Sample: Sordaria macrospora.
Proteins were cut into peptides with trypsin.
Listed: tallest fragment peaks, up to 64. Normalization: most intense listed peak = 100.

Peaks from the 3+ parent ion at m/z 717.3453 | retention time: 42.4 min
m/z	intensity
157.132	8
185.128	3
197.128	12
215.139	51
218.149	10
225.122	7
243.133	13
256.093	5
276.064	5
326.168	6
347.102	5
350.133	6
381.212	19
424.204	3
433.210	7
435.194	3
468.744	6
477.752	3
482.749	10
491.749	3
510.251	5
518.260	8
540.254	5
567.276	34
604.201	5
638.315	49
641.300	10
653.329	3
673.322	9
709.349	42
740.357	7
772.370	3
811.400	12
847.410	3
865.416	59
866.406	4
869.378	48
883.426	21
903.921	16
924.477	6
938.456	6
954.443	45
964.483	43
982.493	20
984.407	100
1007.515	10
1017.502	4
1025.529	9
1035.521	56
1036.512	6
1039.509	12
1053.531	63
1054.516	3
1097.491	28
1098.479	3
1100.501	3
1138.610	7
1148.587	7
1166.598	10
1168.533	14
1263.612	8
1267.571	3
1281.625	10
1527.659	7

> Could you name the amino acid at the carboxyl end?
Lysine (K)

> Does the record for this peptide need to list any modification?
Yes. Modification(s): carbamidomethylation on C14.

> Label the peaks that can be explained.
218.149 (y(2)), 381.212 (y(3)), 510.251 (y(4)), 567.276 (y(5)), 638.315 (y(6)), 709.349 (y(7)), 869.378 (y(8)), 435.194 (y(8)++), 984.407 (y(9)), 1097.491 (y(10)), 1168.533 (y(11)), 903.921 (y(18)++), 954.443 (y(19)++), 243.133 (b(2)), 883.426 (b(9)), 982.493 (b(10)), 491.749 (b(10)++), 1053.531 (b(11)), 225.122 (b(2)-H2O), 326.168 (b(3)-H2O), 653.329 (b(7)-H2O), 865.416 (b(9)-H2O), 866.406 (b(9)-NH3), 433.210 (b(9)-H2O++), 964.483 (b(10)-H2O), 482.749 (b(10)-H2O++), 1035.521 (b(11)-H2O), 1036.512 (b(11)-NH3), 518.260 (b(11)-H2O++), 215.139 (a(2)), 1025.529 (a(11)), 157.132 (internal AI-CO), 185.128 (internal AI), 276.064 (internal DC(+57.02)), 347.102 (internal DC(+57.02)A), 350.133 (internal GEY)

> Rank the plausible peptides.
  ELTGGRGPDVAIDC(+57.02)AAGEYAK (very high)